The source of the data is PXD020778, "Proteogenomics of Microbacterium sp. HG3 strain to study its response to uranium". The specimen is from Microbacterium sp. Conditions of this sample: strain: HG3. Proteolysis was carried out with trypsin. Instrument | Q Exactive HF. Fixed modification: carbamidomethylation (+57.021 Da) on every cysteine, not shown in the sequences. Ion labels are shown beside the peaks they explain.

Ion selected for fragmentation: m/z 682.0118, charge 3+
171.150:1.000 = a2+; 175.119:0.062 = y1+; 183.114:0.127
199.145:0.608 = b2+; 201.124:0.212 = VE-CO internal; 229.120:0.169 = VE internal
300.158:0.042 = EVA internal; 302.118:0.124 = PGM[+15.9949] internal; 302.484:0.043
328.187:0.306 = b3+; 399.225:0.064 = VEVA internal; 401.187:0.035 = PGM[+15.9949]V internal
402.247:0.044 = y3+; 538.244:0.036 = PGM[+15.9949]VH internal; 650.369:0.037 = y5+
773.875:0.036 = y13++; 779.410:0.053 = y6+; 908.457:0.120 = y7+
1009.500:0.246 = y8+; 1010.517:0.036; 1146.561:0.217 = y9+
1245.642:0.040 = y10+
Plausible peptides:
1. VVEVAPGM[+15.9949]VHTEEFTLNR (prob. 98%)
Matched intensity: 94%; Bonds covered: 11 of 17; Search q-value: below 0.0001; Measured neutral mass: 2043.014 Da